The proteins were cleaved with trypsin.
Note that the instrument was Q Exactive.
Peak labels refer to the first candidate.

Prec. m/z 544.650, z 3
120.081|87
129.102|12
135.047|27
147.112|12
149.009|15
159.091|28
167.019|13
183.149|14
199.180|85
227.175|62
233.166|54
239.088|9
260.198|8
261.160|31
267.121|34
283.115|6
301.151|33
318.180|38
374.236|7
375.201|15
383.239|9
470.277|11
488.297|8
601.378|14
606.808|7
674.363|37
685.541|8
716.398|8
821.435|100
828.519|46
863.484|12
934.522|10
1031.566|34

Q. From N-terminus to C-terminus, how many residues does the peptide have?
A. 14 residues in total.

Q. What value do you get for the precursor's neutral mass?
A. 1630.928 Da, which is the difference m/z − 1.00728 multiplied by 3.

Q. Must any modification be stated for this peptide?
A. No, none to report.

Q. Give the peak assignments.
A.
mz,ion
120.081,Imm-F
129.102,y1-H2O
147.112,y1
199.180,a2
227.175,b2
233.166,int IF-CO
261.160,int IF
318.180,int IFG
375.201,int IFN
383.239,y3
470.277,y4
601.378,b5
674.363,y6
821.435,y7
934.522,y8
1031.566,y9

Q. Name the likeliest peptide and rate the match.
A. ILIFNPIFGFSHVK - 0.99